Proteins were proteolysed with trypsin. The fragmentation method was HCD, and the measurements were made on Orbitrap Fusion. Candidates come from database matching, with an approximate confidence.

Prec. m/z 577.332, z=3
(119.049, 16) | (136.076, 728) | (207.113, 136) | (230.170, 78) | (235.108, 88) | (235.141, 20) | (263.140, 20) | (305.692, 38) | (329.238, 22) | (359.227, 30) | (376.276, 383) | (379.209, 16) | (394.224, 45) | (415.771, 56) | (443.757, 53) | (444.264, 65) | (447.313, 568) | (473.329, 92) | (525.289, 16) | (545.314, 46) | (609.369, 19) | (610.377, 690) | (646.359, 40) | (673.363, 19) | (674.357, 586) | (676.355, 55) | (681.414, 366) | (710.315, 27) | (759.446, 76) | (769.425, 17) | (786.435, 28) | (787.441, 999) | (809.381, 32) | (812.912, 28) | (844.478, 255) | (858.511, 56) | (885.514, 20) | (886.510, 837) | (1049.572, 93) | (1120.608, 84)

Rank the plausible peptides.
1) (tmt)-VDTELVYAYAK(tmt) (0.99)

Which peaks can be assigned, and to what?
- 376.276: y1
- 447.313: y2
- 610.377: y3
- 305.692: y3++
- 681.414: y4
- 844.478: y5
- 329.238: b1
- 444.264: b2
- 545.314: b3
- 674.357: b4
- 787.441: b5
- 886.510: b6
- 1049.572: b7
- 1120.608: b8
- 769.425: b5-H2O
- 646.359: a4
- 759.446: a5
- 858.511: a6
- 207.113: internal YA-CO
- 235.108: internal YA
- 263.140: internal VY
- 136.076: imm(Y)
- 230.170: whole tag

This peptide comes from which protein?
Clathrin heavy chain (CHLRE_02g101400v5, A0A2K3E2B8), residues 1180 to 1190.

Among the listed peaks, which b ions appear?
b1, b2, b3, b4, b5, b6, b7 and b8.